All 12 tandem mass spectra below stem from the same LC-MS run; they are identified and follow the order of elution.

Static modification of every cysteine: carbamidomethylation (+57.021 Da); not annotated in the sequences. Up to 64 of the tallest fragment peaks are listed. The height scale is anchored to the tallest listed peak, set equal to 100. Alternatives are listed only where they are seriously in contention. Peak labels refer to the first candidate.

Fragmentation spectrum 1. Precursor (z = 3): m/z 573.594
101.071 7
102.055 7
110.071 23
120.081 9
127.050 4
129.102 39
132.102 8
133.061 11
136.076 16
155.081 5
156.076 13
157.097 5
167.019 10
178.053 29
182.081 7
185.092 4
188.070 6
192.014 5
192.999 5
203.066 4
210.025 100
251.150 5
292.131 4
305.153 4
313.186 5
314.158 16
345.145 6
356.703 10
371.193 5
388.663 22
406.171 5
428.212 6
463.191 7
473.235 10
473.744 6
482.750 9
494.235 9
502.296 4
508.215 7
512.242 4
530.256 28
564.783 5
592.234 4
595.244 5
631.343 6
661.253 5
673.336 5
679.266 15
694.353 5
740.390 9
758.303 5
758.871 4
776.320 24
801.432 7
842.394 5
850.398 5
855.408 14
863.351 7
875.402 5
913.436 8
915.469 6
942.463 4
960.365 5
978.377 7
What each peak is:
| m/z | ion |
|---|---|
| 182.081 | y(1) |
| 406.171 | y(3) |
| 463.191 | y(4) |
| 592.234 | y(5) |
| 679.266 | y(6) |
| 776.320 | y(7) |
| 388.663 | y(7)²⁺ |
| 863.351 | y(8) |
| 978.377 | y(9) |
| 473.235 | b(5) |
| 530.256 | b(6) |
| 314.158 | b(7)²⁺ |
| 740.390 | b(8) |
| 428.212 | b(9)²⁺ |
| 661.253 | y(6)-H2O |
| 758.303 | y(7)-H2O |
| 960.365 | y(9)-H2O |
| 127.050 | b(2)-H2O |
| 512.242 | b(6)-H2O |
| 305.153 | b(7)-H2O²⁺ |
| 508.215 | int. PSEGH |
| 595.244 | int. PSEGHS |
| 102.055 | Imm-E |
| 110.071 | Imm-H |
| 136.076 | Imm-Y |
Possible sequences:
  SGKAEGPLDSPSEGHSY at M+1 (near certain)
Modifications: none; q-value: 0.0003; Observed mass: 1717.760 Da (M+1 peak)

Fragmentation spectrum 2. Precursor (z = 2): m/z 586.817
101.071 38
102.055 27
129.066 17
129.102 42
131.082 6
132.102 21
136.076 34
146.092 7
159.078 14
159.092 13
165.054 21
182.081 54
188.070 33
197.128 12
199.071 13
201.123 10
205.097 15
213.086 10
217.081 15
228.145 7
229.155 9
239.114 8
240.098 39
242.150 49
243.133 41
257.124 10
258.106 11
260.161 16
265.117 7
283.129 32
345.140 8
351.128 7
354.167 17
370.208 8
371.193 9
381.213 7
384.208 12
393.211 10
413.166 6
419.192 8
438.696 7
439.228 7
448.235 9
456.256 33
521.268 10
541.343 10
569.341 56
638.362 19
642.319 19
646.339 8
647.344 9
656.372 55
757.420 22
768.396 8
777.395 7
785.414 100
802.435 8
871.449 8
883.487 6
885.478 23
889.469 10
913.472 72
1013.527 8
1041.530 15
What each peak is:
| m/z | ion |
|---|---|
| 132.102 | y(1) |
| 260.161 | y(2) |
| 228.145 | b(2) |
| 456.256 | b(4) |
| 569.341 | b(5) |
| 656.372 | b(6) |
| 785.414 | b(7) |
| 393.211 | b(7)²⁺ |
| 913.472 | b(8) |
| 1041.530 | b(9) |
| 521.268 | b(9)²⁺ |
| 242.150 | y(2)-H2O |
| 243.133 | y(2)-NH3 |
| 370.208 | y(3)-H2O |
| 371.193 | y(3)-NH3 |
| 439.228 | b(4)-NH3 |
| 638.362 | b(6)-H2O |
| 384.208 | b(7)-H2O²⁺ |
| 448.235 | b(8)-H2O²⁺ |
| 541.343 | a(5) |
| 757.420 | a(7) |
| 885.478 | a(8) |
| 199.071 | int. SE-H2O |
| 201.123 | int. LS |
| 217.081 | int. SE |
| 240.098 | int. EQ-H2O |
| 257.124 | int. QQ |
| 258.106 | int. EQ |
| 345.140 | int. SEQ |
| 101.071 | Imm-Q |
| 102.055 | Imm-E |
Possible sequences:
  ARVELSEQQL (near certain)
Modifications: none; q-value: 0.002; Observed mass: 1171.619 Da

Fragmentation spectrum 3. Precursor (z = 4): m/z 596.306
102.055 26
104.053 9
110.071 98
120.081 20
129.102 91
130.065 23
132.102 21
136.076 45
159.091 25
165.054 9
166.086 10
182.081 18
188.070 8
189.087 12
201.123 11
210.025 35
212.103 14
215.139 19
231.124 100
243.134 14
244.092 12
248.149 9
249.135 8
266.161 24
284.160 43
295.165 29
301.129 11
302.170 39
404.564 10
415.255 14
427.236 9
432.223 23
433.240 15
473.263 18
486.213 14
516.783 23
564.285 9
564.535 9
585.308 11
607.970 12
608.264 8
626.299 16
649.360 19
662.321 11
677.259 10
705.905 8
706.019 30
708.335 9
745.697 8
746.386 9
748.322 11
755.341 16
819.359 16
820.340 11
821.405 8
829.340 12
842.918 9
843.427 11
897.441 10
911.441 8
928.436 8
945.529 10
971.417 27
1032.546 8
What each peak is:
| m/z | ion |
|---|---|
| 132.102 | y(1) |
| 295.165 | y(2) |
| 432.223 | y(3) |
| 626.299 | y(5) |
| 755.341 | y(6) |
| 971.417 | y(8) |
| 486.213 | y(8)²⁺ |
| 706.019 | y(18)³⁺ |
| 266.161 | b(2) |
| 649.360 | b(11)²⁺ |
| 433.240 | b(11)³⁺ |
| 705.905 | b(12)²⁺ |
| 248.149 | b(2)-H2O |
| 249.135 | b(2)-NH3 |
| 102.055 | Imm-E |
| 110.071 | Imm-H |
| 136.076 | Imm-Y |
Possible sequences:
  KHPNIVRLHDSISEEGHHYL at M+1 (very likely)
Modifications: none; Observed mass: 2381.195 Da (M+1 peak)

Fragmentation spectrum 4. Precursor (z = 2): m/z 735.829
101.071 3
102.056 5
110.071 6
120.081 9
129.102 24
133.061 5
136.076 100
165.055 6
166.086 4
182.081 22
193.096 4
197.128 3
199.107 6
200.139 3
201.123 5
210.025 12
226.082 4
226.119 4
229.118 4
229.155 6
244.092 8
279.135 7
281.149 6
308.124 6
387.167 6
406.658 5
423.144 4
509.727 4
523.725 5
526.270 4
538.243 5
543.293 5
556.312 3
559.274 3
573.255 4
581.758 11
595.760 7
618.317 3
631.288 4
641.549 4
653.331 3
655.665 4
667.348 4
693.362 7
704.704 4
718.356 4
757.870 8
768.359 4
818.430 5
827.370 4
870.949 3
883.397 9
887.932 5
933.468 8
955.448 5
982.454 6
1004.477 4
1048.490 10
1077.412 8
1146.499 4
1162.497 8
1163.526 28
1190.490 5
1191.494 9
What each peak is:
| m/z | ion |
|---|---|
| 182.081 | y(1) |
| 281.149 | y(2) |
| 818.430 | y(7) |
| 933.468 | y(8) |
| 1048.490 | y(9) |
| 1163.526 | y(10) |
| 308.124 | b(3) |
| 423.144 | b(4) |
| 1077.412 | b(10) |
| 1190.490 | b(11) |
| 595.760 | b(11)²⁺ |
| 1146.499 | y(10)-NH3 |
| 573.255 | y(10)-H2O²⁺ |
| 1162.497 | a(11) |
| 136.076 | Imm-Y |
Possible sequences:
  SGYDN[Deamidated]DRPGNLVY (very likely)
  SGYDNDRPGN[Deamidated]LVY (long shot)
Modifications: deamidation on N5; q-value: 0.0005; Observed mass: 1469.643 Da

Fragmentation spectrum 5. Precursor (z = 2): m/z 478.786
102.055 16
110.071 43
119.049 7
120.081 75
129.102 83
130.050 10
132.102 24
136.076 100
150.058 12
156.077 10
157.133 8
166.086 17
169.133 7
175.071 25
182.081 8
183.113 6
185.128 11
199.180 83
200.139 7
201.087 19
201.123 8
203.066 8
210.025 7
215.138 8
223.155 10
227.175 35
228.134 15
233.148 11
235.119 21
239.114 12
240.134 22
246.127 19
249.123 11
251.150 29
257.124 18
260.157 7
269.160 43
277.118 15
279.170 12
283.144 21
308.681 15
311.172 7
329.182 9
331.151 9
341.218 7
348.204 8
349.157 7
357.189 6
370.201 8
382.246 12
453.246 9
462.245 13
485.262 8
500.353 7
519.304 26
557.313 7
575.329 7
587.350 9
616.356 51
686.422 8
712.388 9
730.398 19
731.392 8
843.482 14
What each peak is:
| m/z | ion |
|---|---|
| 132.102 | y(1) |
| 269.160 | y(2) |
| 382.246 | y(3) |
| 519.304 | y(4) |
| 260.157 | y(4)²⁺ |
| 616.356 | y(5) |
| 308.681 | y(5)²⁺ |
| 730.398 | y(6) |
| 843.482 | y(7) |
| 227.175 | b(2) |
| 341.218 | b(3) |
| 575.329 | b(5) |
| 251.150 | y(2)-H2O |
| 357.189 | y(6)-NH3²⁺ |
| 557.313 | b(5)-H2O |
| 199.180 | a(2) |
| 348.204 | int. PHI |
| 462.245 | int. LNPH |
| 485.262 | int. PHIH |
| 110.071 | Imm-H |
Possible sequences:
  ILNPHIHL (near certain)
Modifications: none; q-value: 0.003; Observed mass: 955.557 Da

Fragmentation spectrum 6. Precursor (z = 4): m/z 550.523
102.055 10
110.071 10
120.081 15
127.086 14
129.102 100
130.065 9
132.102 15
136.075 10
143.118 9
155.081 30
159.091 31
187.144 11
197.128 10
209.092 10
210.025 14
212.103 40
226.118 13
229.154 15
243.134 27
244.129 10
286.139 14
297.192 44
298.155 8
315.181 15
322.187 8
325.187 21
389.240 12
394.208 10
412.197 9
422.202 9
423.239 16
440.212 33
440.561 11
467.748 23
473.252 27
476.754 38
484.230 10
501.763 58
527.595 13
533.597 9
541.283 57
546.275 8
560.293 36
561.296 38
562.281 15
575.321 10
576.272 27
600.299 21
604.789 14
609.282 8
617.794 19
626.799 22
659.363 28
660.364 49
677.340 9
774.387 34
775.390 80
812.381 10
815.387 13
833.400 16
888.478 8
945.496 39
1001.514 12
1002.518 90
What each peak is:
| m/z | ion |
|---|---|
| 132.102 | y(1) |
| 389.240 | y(3) |
| 575.321 | y(4) |
| 833.400 | y(6) |
| 533.597 | y(12)³⁺ |
| 244.129 | b(2) |
| 600.299 | b(5) |
| 576.272 | b(9)²⁺ |
| 626.799 | b(10)²⁺ |
| 812.381 | b(13)²⁺ |
| 243.134 | y(2)-H2O |
| 815.387 | y(6)-H2O |
| 226.118 | b(2)-H2O |
| 617.794 | b(10)-H2O²⁺ |
| 102.055 | Imm-E |
| 110.071 | Imm-H |
| 159.091 | Imm-W |
Possible sequences:
  DKQLDEREHTIEEWKEL at M+1 (near certain)
Modifications: none; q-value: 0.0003; Observed mass: 2198.063 Da (M+1 peak)

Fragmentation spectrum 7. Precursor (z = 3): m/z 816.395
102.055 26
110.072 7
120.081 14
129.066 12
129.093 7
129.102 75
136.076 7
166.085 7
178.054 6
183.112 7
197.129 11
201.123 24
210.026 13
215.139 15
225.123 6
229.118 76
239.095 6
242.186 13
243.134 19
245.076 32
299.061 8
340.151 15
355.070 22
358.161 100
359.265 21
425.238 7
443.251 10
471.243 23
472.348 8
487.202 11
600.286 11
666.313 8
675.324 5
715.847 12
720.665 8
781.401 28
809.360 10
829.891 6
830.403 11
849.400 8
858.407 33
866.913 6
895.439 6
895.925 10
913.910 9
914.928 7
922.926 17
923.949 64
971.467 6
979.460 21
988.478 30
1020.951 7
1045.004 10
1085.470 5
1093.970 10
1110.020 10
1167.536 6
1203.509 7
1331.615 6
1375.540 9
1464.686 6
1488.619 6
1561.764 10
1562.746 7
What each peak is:
| m/z | ion |
|---|---|
| 359.265 | y(3) |
| 472.348 | y(4) |
| 781.401 | y(15)²⁺ |
| 895.439 | y(18)²⁺ |
| 923.949 | y(19)²⁺ |
| 988.478 | y(20)²⁺ |
| 1045.004 | y(21)²⁺ |
| 229.118 | b(2) |
| 358.161 | b(3) |
| 471.243 | b(4) |
| 600.286 | b(5) |
| 858.407 | y(17)-NH3²⁺ |
| 979.460 | y(20)-H2O²⁺ |
| 340.151 | b(3)-H2O |
| 201.123 | a(2) |
| 443.251 | a(4) |
| 129.066 | int. GA |
| 215.139 | int. EL-CO |
| 225.123 | int. EL-H2O |
| 242.186 | int. IK |
| 243.134 | int. EL |
| 245.076 | int. DE |
| 487.202 | int. DELE |
| 102.055 | Imm-E |
Possible sequences:
  LDELEGGGNPGASCKDTSGEIKVL at M+1 (very likely)
Modifications: only the fixed ones; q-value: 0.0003; Observed mass: 2446.163 Da (M+1 peak)

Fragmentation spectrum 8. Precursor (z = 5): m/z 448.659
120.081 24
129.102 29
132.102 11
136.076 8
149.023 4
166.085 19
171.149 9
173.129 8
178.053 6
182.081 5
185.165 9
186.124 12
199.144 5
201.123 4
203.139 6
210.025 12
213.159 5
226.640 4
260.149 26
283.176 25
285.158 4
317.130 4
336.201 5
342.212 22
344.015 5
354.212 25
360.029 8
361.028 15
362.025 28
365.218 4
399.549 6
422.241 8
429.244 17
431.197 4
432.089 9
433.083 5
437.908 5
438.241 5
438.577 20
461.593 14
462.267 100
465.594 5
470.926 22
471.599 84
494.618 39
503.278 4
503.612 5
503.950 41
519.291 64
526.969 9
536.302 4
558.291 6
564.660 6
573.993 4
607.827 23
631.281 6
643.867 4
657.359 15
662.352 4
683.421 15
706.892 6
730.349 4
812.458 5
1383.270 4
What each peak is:
| m/z | ion |
|---|---|
| 166.085 | y(1) |
| 365.218 | y(3) |
| 422.241 | y(4) |
| 519.291 | y(5) |
| 260.149 | y(5)²⁺ |
| 558.291 | b(9)²⁺ |
| 607.827 | b(10)²⁺ |
| 657.359 | b(11)²⁺ |
| 438.577 | b(11)³⁺ |
| 706.892 | b(12)²⁺ |
| 471.599 | b(12)³⁺ |
| 503.950 | b(13)³⁺ |
| 536.302 | b(14)³⁺ |
| 573.993 | b(15)³⁺ |
| 283.176 | int. PGK |
| 354.212 | int. PGKA |
| 462.267 | int. PPLPG |
| 120.081 | Imm-F |
Possible sequences:
  RSELERESKVVVPPLPGKAF at M+1 (near certain)
Modifications: none; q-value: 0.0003; Observed mass: 2238.259 Da (M+1 peak)

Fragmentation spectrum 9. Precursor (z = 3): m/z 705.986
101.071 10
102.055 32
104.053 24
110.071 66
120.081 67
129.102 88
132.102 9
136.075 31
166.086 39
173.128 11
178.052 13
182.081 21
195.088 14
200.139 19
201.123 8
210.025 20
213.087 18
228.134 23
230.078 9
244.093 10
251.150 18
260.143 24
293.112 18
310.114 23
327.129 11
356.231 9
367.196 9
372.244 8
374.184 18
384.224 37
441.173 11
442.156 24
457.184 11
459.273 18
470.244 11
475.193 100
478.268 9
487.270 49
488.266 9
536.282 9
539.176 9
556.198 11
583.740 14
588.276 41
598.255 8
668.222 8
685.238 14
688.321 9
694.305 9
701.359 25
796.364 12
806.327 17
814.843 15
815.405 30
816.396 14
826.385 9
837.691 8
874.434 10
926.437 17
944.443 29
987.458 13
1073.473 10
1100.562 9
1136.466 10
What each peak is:
| m/z | ion |
|---|---|
| 166.086 | y(1) |
| 475.193 | y(4) |
| 588.276 | y(5) |
| 701.359 | y(6) |
| 815.405 | y(7) |
| 944.443 | y(8) |
| 814.843 | y(14)²⁺ |
| 260.143 | b(2) |
| 374.184 | b(3) |
| 487.270 | b(4) |
| 457.184 | y(4)-H2O |
| 926.437 | y(8)-H2O |
| 806.327 | y(14)-NH3²⁺ |
| 470.244 | b(4)-NH3 |
| 796.364 | b(7)-NH3 |
| 459.273 | a(4) |
| 195.088 | int. HG |
| 200.139 | int. NL-CO |
| 213.087 | int. PD |
| 228.134 | int. NL |
| 230.078 | int. DN |
| 244.093 | int. NE |
| 251.150 | int. IH |
| 310.114 | int. HGD |
| 327.129 | int. PDN |
| 356.231 | int. KNL |
| 442.156 | int. PDND |
| 556.198 | int. PDNDN |
| 685.238 | int. PDNDNE |
| 102.055 | Imm-E |
| 104.053 | Imm-M |
| 110.071 | Imm-H |
| 120.081 | Imm-F |
Possible sequences:
  MKNLPDNDNEENLIHGDF at M+1 (near certain)
Modifications: none; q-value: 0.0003; Observed mass: 2114.936 Da (M+1 peak)

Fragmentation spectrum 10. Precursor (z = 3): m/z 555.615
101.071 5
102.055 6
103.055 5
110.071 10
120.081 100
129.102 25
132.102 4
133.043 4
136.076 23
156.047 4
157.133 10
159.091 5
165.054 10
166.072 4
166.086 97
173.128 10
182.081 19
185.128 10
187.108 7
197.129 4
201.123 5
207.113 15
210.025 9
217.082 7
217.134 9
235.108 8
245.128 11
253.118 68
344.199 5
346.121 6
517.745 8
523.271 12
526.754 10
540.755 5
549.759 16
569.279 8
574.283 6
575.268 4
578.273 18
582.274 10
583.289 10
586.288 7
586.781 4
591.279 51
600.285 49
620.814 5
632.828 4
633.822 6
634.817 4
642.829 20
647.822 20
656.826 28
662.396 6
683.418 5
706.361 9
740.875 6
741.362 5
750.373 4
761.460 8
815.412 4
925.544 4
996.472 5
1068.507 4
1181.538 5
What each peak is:
| m/z | ion |
|---|---|
| 166.086 | y(1) |
| 253.118 | y(2) |
| 245.128 | b(2) |
| 344.199 | b(3) |
| 575.268 | b(5) |
| 549.759 | b(9)²⁺ |
| 600.285 | b(10)²⁺ |
| 656.826 | b(11)²⁺ |
| 706.361 | b(12)²⁺ |
| 235.108 | y(2)-H2O |
| 750.373 | y(13)-NH3²⁺ |
| 540.755 | b(9)-H2O²⁺ |
| 591.279 | b(10)-H2O²⁺ |
| 647.822 | b(11)-H2O²⁺ |
| 740.875 | b(13)-H2O²⁺ |
| 741.362 | b(13)-NH3²⁺ |
| 217.134 | a(2) |
| 187.108 | int. VS |
| 197.129 | int. PV |
| 102.055 | Imm-E |
| 110.071 | Imm-H |
| 120.081 | Imm-F |
| 133.043 | Imm-C(cam) |
Possible sequences:
  FPVCAHRETTIVSF at M+1 (near certain)
Modifications: only the fixed ones; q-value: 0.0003; Observed mass: 1663.823 Da (M+1 peak)

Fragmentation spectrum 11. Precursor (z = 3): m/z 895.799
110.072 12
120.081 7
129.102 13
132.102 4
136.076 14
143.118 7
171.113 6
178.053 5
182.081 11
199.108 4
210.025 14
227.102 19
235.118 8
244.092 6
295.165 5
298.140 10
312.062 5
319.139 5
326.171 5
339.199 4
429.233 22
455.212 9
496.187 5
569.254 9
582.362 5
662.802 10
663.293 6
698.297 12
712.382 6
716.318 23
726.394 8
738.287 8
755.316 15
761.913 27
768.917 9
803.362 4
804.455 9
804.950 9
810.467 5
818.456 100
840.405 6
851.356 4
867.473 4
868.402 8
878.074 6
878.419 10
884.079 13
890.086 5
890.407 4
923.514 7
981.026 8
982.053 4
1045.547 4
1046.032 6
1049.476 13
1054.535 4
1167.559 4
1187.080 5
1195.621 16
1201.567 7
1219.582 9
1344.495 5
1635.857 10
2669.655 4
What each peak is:
| m/z | ion |
|---|---|
| 182.081 | y(1) |
| 295.165 | y(2) |
| 1049.476 | y(9) |
| 582.362 | b(6) |
| 810.467 | b(8) |
| 726.394 | b(13)²⁺ |
| 761.913 | b(14)²⁺ |
| 818.456 | b(15)²⁺ |
| 923.514 | b(17)²⁺ |
| 981.026 | b(18)²⁺ |
| 1045.547 | b(19)²⁺ |
| 1195.621 | b(22)²⁺ |
| 1187.080 | b(22)-NH3²⁺ |
| 326.171 | int. PLD |
| 455.212 | int. PLDE |
| 569.254 | int. PLDEN |
| 698.297 | int. PLDENE |
| 136.076 | Imm-Y |
Possible sequences:
  VPSAKVEVVEERQAIPLDENEGIY at M+1 (very likely)
Modifications: none; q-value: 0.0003; Observed mass: 2684.375 Da (M+1 peak)

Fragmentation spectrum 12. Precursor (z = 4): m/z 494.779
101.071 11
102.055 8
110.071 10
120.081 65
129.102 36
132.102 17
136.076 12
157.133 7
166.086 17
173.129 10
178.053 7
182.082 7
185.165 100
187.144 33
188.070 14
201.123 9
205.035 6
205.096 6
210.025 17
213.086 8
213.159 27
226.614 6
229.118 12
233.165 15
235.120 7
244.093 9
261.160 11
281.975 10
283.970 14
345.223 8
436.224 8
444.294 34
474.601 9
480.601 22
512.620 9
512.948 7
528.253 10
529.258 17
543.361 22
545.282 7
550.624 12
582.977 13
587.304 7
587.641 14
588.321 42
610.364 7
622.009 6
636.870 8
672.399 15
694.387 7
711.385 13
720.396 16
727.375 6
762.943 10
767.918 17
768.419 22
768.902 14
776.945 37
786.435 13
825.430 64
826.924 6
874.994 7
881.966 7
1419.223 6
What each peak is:
| m/z | ion |
|---|---|
| 132.102 | y(1) |
| 345.223 | y(3) |
| 444.294 | y(4) |
| 543.361 | y(5) |
| 672.399 | y(6) |
| 786.435 | y(7) |
| 636.870 | y(11)²⁺ |
| 694.387 | y(12)²⁺ |
| 767.918 | y(13)²⁺ |
| 825.430 | y(14)²⁺ |
| 550.624 | y(14)³⁺ |
| 881.966 | y(15)²⁺ |
| 588.321 | y(15)³⁺ |
| 213.159 | b(2) |
| 185.165 | a(2) |
| 201.123 | int. ID-CO |
| 229.118 | int. ID |
| 244.093 | int. NE |
| 102.055 | Imm-E |
| 120.081 | Imm-F |
| 768.419 | y(13)²⁺ iso1 |
Possible sequences:
  LVIDFDRTTKNEVVGRL at M+1 (near certain)
Modifications: none; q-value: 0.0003; Observed mass: 1975.087 Da (M+1 peak)

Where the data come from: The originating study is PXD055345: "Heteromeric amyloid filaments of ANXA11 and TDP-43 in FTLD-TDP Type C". Organism(s): Homo sapiens. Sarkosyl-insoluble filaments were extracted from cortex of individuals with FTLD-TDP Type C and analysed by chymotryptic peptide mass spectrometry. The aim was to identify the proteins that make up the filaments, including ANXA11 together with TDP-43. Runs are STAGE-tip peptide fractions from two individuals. Conditions of this sample: material: prefrontal cortex, sarkosyl-insoluble filament extract; clinical group: FTLD-TDP type C; extract: sarkosyl-insoluble, chymotrypsin digest; fraction: 1. Digested with chymotrypsin. Acquisition: HCD on Q Exactive Plus.